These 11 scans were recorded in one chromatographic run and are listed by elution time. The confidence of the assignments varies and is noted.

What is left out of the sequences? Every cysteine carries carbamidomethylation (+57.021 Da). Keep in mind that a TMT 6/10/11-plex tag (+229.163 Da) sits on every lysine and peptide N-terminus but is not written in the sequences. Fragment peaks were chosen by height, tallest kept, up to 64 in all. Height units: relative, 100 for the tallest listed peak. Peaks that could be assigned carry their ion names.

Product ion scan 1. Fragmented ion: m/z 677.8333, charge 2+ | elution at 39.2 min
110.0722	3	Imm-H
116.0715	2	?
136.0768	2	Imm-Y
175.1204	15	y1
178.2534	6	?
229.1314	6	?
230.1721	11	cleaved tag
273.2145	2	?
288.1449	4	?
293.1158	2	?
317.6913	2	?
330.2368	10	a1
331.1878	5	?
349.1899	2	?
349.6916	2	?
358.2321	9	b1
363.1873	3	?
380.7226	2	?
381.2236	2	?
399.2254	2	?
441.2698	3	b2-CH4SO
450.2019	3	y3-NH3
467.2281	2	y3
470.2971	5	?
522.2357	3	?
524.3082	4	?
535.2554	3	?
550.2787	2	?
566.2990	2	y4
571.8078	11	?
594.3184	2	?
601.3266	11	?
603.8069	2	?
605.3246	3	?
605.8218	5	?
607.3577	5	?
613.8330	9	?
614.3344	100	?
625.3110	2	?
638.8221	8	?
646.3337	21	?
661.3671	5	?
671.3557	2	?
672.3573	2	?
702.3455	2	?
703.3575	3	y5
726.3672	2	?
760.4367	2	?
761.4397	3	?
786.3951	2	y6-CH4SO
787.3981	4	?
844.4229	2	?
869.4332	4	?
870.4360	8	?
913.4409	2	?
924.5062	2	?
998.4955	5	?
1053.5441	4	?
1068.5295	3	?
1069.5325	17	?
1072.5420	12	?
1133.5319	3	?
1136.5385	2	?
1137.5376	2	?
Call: QM[+15.9949]M[+15.9949]HVYER, 90%
Chemical formula: C54[13C]4H92N15[15N]O17S2 | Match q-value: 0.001

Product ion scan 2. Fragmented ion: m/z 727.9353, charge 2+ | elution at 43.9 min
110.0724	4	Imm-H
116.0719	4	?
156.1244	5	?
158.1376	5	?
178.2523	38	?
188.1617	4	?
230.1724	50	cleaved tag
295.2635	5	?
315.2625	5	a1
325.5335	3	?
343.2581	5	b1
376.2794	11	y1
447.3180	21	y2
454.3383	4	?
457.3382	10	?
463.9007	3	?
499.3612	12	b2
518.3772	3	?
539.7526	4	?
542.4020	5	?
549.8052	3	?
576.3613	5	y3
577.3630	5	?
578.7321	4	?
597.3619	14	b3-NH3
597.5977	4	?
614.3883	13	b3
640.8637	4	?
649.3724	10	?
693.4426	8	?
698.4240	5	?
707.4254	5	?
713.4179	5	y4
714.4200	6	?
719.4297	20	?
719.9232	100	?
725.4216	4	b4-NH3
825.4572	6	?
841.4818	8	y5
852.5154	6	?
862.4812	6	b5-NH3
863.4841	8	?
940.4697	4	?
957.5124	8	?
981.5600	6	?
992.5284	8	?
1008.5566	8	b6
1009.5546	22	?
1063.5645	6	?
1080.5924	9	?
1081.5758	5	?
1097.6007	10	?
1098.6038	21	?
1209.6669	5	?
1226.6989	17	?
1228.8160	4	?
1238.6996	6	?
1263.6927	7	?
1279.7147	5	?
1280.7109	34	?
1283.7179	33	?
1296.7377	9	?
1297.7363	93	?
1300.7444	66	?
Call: LRDQHEAK, 90%
Chemical formula: C57[13C]8H109N17[15N]2O18 | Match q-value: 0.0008

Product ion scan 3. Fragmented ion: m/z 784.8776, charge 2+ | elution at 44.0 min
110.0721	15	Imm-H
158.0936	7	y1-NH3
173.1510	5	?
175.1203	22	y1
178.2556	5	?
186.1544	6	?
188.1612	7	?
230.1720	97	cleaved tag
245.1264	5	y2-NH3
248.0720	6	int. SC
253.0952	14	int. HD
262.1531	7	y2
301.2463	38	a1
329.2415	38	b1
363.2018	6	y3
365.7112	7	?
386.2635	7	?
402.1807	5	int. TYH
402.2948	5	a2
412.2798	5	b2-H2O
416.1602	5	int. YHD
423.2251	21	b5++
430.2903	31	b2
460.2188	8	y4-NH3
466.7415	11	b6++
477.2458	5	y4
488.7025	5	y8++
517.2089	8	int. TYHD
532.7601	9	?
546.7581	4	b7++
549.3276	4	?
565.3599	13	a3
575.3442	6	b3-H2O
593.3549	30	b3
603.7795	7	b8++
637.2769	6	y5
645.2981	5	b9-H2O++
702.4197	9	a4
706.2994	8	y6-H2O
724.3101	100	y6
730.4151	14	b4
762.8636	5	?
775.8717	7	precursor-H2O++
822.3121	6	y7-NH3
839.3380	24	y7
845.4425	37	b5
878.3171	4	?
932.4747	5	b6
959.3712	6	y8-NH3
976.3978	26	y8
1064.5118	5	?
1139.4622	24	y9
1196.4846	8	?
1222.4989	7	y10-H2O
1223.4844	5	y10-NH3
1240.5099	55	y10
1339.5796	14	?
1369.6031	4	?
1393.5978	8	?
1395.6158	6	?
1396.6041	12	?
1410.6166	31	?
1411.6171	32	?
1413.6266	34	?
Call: VTYHDSCNTSR, 99%
Chemical formula: C61[13C]4H102N19[15N]O23S | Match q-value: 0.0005

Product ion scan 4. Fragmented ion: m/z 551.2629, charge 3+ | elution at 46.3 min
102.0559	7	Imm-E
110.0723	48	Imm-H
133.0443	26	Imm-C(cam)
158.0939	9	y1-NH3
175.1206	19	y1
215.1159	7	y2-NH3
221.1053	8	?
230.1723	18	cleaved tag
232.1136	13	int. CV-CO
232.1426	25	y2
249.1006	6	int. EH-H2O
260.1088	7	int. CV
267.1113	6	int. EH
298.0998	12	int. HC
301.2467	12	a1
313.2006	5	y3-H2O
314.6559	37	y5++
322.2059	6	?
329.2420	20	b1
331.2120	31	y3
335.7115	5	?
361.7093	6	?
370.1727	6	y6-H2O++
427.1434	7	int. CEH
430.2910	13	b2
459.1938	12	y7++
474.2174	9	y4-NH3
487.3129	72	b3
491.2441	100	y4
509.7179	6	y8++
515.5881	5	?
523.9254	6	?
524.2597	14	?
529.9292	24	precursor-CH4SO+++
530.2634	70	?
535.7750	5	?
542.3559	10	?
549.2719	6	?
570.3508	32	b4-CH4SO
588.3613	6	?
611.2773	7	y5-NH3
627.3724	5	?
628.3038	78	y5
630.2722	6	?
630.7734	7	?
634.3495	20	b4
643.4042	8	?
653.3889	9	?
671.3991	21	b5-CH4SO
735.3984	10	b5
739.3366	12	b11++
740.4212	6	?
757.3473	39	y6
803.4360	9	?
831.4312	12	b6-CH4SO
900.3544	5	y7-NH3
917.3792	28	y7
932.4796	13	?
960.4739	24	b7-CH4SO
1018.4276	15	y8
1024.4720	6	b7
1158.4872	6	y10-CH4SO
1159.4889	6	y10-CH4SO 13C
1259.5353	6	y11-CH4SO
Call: VTGM[+15.9949]TCEHCVGR, 99%
Chemical formula: C62[13C]4H111N20[15N]O22S3 | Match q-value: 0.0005

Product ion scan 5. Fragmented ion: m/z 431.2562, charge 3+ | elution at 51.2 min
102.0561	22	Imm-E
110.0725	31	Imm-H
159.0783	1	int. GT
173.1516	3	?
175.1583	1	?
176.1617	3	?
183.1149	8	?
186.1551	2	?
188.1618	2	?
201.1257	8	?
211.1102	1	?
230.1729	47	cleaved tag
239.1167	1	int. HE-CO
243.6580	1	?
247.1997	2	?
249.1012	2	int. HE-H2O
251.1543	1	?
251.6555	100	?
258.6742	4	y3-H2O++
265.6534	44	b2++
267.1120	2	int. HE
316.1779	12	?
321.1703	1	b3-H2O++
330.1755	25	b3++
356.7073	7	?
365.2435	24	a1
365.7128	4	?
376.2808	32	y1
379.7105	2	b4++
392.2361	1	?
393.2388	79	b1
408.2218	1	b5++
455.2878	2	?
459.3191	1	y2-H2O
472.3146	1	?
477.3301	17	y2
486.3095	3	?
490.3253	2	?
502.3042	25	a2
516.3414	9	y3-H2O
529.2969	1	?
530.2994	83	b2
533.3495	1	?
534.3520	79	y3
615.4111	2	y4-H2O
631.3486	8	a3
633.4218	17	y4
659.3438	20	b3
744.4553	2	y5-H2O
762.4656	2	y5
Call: YHEVGTK, 99%
Chemical formula: C53[13C]8H96N12[15N]2O16 | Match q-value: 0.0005

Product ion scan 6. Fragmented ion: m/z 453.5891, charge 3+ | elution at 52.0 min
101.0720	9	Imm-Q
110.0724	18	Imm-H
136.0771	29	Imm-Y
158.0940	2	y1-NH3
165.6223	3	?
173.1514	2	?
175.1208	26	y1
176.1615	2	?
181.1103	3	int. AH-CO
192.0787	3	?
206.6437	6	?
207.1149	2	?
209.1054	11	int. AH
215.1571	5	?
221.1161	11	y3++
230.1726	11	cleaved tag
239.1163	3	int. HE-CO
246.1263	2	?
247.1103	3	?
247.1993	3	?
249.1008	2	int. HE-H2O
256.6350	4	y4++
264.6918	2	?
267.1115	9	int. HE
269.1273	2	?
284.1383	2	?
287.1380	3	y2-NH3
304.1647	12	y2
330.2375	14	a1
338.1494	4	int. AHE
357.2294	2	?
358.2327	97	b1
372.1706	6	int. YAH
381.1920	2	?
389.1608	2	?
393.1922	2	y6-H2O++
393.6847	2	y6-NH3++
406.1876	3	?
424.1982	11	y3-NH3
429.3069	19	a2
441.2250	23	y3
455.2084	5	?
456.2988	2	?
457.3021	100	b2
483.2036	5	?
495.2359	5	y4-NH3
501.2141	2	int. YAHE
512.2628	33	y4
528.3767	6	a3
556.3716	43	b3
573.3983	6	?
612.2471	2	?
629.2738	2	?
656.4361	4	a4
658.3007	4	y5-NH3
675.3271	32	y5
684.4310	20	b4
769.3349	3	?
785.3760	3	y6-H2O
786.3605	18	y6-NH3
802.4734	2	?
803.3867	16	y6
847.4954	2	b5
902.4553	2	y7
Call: QVVQYAHER, 99%
Chemical formula: C57[13C]4H96N17[15N]O17 | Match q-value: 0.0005

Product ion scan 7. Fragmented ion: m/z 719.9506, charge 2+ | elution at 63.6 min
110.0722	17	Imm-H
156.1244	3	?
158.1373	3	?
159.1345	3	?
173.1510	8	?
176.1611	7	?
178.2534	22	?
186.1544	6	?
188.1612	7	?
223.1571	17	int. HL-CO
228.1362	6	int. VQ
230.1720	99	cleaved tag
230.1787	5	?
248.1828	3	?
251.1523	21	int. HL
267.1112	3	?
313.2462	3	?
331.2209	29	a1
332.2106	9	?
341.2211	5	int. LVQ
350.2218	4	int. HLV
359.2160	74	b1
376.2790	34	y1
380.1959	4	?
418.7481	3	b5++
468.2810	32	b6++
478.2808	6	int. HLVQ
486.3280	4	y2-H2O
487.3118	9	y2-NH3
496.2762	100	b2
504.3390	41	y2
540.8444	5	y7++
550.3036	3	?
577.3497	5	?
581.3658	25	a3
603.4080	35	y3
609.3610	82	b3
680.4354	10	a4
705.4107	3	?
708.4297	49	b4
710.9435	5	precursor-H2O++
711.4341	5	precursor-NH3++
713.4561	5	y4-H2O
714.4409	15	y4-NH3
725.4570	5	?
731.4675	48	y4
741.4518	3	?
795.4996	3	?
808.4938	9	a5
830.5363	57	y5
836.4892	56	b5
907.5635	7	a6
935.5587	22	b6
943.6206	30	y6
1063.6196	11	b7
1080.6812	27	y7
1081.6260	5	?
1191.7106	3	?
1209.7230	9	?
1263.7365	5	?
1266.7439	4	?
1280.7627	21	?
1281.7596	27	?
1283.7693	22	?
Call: EHLVQVQK, 99%
Chemical formula: C59[13C]8H113N15[15N]2O17 | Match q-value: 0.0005

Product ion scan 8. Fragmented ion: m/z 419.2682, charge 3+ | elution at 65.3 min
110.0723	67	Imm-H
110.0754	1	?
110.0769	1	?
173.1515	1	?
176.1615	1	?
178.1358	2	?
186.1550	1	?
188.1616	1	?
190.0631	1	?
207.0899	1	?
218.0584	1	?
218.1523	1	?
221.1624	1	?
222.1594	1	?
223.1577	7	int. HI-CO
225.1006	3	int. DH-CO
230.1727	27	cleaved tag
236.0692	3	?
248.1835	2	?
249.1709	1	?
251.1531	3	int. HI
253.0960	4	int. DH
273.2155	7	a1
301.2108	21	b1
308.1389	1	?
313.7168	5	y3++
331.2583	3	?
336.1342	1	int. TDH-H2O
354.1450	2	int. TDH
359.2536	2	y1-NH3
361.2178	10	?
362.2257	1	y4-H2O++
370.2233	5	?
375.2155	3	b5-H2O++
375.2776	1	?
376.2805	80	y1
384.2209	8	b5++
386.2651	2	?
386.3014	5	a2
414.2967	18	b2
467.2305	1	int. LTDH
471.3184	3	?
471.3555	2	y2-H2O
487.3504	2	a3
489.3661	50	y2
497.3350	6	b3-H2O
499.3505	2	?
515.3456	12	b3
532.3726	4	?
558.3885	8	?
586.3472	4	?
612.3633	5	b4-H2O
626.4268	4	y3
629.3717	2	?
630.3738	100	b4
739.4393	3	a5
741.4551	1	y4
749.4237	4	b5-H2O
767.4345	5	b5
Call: ALTDHIK, 99%
Chemical formula: C51[13C]8H100N12[15N]2O15 | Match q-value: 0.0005

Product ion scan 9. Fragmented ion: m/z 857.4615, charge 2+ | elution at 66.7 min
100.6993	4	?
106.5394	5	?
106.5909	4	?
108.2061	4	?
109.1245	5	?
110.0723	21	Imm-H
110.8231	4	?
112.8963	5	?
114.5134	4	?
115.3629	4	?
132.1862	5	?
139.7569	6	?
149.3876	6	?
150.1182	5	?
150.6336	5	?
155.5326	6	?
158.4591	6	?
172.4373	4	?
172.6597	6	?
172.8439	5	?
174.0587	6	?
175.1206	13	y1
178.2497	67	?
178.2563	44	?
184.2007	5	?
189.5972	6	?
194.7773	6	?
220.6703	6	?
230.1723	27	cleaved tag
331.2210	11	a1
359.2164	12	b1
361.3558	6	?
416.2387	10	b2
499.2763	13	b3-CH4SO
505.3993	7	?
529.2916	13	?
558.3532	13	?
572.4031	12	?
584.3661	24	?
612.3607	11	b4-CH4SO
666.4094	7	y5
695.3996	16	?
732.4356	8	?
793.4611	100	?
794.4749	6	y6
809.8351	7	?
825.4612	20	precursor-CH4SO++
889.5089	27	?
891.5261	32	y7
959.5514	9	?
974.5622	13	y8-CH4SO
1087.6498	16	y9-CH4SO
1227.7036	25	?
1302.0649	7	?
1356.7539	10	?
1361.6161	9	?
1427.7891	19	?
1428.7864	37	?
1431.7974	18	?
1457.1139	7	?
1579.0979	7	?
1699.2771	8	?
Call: EGM[+15.9949]IM[+15.9949]PQHLIQR, 90%
Chemical formula: C70[13C]4H125N20[15N]O21S2 | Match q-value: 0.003

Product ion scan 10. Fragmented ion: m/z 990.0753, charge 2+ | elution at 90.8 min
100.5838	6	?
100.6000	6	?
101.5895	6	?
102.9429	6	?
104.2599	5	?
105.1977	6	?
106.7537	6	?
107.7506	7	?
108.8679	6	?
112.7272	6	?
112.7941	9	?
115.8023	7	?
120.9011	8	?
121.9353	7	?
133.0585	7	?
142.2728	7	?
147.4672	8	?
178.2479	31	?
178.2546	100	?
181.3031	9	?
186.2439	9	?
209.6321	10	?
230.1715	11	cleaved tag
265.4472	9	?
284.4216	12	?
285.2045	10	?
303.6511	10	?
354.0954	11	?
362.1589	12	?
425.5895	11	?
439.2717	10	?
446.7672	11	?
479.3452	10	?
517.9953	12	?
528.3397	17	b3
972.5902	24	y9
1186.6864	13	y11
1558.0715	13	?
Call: ALNHQVDTSVLQGLVR, 60%

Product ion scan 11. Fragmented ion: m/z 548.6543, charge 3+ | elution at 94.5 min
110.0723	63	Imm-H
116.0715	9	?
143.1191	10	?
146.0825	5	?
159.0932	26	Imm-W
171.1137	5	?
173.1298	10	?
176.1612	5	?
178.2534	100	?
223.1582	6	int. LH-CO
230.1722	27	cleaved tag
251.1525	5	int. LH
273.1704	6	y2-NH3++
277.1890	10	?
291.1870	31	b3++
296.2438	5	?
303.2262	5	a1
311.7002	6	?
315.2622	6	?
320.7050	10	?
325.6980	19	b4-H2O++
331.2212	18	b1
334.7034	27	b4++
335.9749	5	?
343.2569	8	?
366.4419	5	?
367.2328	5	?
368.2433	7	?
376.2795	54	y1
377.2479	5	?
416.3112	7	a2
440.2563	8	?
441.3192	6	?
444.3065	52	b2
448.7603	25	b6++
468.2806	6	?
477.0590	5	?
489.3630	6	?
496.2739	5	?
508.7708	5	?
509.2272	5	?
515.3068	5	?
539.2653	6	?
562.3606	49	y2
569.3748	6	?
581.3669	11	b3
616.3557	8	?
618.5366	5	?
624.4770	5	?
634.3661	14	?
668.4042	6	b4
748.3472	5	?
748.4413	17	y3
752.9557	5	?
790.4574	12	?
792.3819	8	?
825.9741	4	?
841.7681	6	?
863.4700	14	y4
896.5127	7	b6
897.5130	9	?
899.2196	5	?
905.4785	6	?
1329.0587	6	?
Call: TLHSLDWWK, 99%
Chemical formula: C73[13C]8H120N16[15N]2O18 | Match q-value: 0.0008

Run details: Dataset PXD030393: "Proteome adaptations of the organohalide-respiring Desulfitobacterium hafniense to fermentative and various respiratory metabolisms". Taxon: Desulfitobacterium hafniense DCB-2. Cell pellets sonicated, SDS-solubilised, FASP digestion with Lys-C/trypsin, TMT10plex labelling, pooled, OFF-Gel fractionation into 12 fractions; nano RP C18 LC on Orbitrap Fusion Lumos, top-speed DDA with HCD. Digest: trypsin. Peptides were fragmented with HCD and the spectra were recorded on Orbitrap Fusion Lumos.